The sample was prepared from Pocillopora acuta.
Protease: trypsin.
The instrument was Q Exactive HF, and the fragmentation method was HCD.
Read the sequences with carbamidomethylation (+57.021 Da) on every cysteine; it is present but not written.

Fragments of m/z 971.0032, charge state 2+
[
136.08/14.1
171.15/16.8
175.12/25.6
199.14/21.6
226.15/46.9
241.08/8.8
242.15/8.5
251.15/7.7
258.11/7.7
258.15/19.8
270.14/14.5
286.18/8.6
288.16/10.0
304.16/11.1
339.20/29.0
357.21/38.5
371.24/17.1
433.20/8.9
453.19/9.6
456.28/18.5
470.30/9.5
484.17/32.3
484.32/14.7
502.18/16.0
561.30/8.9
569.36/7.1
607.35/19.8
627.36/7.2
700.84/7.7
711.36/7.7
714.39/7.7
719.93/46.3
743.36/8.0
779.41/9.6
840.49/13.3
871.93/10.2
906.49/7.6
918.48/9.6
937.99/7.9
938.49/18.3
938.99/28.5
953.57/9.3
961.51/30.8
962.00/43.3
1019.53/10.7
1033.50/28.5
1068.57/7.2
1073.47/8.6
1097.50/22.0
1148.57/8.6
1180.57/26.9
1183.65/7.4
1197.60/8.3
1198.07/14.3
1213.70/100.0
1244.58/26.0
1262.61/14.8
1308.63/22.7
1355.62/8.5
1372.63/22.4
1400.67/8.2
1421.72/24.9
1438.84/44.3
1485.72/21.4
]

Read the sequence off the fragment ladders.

Taking the precursor at m/z 971.0032 with its charge of 2+, we get a neutral mass of 1939.992 Da.

The y-ion series, read from the C-terminus, with a start of 19.018 (water plus a proton):
y1 175.12: +156.10 = R
y2 304.16: +129.04 = E
y3 433.20: +129.04 = E
y4 561.30: +128.10 = K
y6 779.41: +218.11 = a gap that fits A + F (order open)
y 1097.50: +318.09 = a gap of unknown composition
y 1244.58: +147.08 = F
y 1372.63: +128.05 = Q
y 1485.72: +113.09 = L/I
Last y ion to whole peptide (MH+): 455.28 = a gap of unknown composition

Starting from a proton (1.007), the b series reads from the N-terminus:
b2 199.14: +198.13 = a mass that would fit V + V
b3 286.18: +87.04 = S
b4 357.21: +71.03 = A
b5 456.28: +99.07 = V
b6 569.36: +113.08 = L/I

Together the steps give <198.13>SAVLQF<318.09><218.11>KEER, with each open stretch written as its mass. L = Leu or Ile.

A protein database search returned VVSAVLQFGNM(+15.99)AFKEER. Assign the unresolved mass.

198.13 Da is VV, whose residues add up to 198.137.
318.09 Da is GNM(+15.99), whose residues add up to 318.100.
218.11 Da is AF, whose residues add up to 218.106.
Total: 1939.983 Da calculated, 1939.992 Da from the precursor.

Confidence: 90%
Peaks accounted for:
  175.12 y1
  304.16 y2
  433.20 y3
  561.30 y4
  779.41 y6
  1097.50 y9
  1244.58 y10
  1372.63 y11
  1485.72 y12
  743.36 y12^2
  871.93 y15^2
  199.14 b2
  286.18 b3
  357.21 b4
  456.28 b5
  569.36 b6
  1033.50 y9-CH4SO
  1180.57 y10-CH4SO
  1308.63 y11-CH4SO
  1355.62 y11-NH3
  1421.72 y12-CH4SO
  711.36 y12-CH4SO^2
  339.20 b4-H2O
  171.15 a2
  938.99 parent-CH4SO^2
  962.00 parent-H2O^2
  258.15 int VSA